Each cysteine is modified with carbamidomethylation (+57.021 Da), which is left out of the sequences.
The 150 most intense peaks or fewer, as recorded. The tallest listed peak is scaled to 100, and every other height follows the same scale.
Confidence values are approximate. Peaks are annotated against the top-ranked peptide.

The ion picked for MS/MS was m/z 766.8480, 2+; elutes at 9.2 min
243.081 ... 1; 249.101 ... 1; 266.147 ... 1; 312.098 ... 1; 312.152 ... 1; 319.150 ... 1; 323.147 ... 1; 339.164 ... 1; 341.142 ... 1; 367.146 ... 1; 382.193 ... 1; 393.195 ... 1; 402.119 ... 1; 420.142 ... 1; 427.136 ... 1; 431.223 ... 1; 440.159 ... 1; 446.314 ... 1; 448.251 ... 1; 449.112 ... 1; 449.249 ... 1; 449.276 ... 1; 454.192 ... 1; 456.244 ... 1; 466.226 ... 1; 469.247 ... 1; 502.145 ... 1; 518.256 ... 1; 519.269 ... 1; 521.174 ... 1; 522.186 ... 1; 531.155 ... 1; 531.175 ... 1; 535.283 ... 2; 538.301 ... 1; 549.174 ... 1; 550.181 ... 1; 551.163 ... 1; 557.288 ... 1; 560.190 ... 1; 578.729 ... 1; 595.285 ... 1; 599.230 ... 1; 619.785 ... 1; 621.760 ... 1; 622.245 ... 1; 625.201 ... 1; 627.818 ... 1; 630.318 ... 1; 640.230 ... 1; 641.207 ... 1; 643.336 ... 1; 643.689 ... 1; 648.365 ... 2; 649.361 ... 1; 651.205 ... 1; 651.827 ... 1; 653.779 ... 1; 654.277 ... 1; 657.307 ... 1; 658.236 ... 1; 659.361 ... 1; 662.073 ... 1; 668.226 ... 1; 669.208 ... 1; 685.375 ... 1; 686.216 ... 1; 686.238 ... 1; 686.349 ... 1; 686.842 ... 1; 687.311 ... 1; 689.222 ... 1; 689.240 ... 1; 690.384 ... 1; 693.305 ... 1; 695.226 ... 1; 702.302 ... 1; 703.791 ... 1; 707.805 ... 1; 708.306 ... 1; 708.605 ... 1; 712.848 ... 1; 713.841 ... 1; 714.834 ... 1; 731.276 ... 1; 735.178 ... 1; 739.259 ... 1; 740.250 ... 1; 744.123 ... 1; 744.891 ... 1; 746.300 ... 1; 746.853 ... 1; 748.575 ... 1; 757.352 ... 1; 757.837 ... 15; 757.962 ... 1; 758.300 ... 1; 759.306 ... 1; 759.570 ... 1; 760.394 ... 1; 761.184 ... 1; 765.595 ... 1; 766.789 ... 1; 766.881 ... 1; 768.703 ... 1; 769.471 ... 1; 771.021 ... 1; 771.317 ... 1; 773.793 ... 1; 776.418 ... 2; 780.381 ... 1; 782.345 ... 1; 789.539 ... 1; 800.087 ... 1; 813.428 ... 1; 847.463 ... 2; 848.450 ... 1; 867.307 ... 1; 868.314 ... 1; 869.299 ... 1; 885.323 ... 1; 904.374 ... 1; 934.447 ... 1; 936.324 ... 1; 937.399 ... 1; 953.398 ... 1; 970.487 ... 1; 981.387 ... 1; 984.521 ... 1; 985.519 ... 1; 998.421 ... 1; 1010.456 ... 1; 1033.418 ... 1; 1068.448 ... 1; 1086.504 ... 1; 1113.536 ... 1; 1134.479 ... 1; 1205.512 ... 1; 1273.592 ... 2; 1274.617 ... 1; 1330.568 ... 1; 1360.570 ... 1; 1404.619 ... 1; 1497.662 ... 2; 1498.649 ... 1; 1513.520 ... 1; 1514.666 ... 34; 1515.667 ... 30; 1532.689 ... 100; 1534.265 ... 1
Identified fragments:
mz,ion
243.081,b2-NH3
431.223,y4-NH3
448.251,y4
518.256,y5-NH3
535.283,y5
549.174,b4
557.288,y10^2
648.365,y6
668.226,b5-H2O
669.208,b5-NH3
686.238,b5
739.259,b6-H2O
740.250,b6-NH3
757.837,precursor-H2O^2
776.418,y7
847.463,y8
868.314,b7-NH3
981.387,b8-NH3
984.521,y9
985.519,y9 isotope
998.421,b8
1273.592,y11
1532.689,precursor
Interpretation: QMCEHAQLSSSVR
Estimated confidence: 99%
Theoretical neutral mass: 1531.6871 Da
Bond coverage: 8 of 12
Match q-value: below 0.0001
Measured neutral mass: 1531.681 Da

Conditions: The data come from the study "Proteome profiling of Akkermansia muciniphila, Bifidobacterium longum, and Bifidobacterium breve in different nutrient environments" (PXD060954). Sample from Akkermansia muciniphila ATCC BAA-835. Conditions of this sample: strain: ATCC BAA-835; treatment: monoculture; medium: BHI base medium; material: cell pellet; time: 24 h. The sample was digested using trypsin. Spectra were acquired on timsTOF Pro.